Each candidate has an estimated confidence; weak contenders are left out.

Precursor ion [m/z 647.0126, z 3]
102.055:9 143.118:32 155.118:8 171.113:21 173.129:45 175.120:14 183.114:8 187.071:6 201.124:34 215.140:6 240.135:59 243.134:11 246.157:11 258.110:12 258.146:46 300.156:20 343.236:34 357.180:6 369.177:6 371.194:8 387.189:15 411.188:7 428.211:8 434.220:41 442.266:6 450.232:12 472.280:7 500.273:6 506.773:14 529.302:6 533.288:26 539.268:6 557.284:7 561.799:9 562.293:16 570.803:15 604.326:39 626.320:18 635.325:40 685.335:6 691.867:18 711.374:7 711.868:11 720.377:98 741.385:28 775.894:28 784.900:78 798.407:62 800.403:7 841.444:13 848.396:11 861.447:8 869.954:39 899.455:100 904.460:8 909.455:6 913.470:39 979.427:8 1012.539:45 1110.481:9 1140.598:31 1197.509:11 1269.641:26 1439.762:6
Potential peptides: {"LSGLEGLEQLTGHAVGMAR": 0.99}
Elemental formula: C82H139N25O27S
Calculated mass: 1937.9993 Da
Error: +8.6 ppm
Explained intensity: 89%
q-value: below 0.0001
Observed mass: 1938.016 Da
Fragment ions:
immonium E	102.055
internal GL-28	143.118
internal GL	171.113
a2	173.129
y1	175.120
b2-18	183.114
internal EG	187.071
b2	201.124
internal LT	215.140
b3-18	240.135
internal LE	243.134
y2	246.157
internal EQ	258.110
b3	258.146
internal GLE	300.156
internal GLEG	357.180
y7^2	371.194
internal SGLE	387.189
y4	434.220
y9^2	450.232
a5	472.280
b5	500.273
y10^2	506.773
y5	533.288
y11-18^2	561.799
y11-17^2	562.293
y11^2	570.803
y6	604.326
y12-18^2	626.320
y12^2	635.325
y13^2	691.867
y14-18^2	711.374
y14-17^2	711.868
y14^2	720.377
y7	741.385
y15-18^2	775.894
y15^2	784.900
y8	798.407
y16^2	841.444
y17-17^2	861.447
y17^2	869.954
y9	899.455
y18-18^2	904.460
y18^2	913.470
y10	1012.539
y11	1140.598
y12	1269.641

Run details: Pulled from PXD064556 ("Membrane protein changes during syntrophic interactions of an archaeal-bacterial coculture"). The study's record names Nitratidesulfovibrio vulgaris str. Hildenborough and Methanococcus maripaludis S2. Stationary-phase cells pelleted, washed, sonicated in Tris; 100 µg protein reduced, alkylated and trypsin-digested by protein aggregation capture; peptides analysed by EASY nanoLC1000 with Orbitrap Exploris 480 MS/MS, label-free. Sample conditions: material: whole cells; medium: CCMA medium, anaerobic, 37 °C; time: stationary phase. The peptides come from proteins digested with trypsin. Acquisition details: instrument Orbitrap Exploris 480, fragmentation HCD.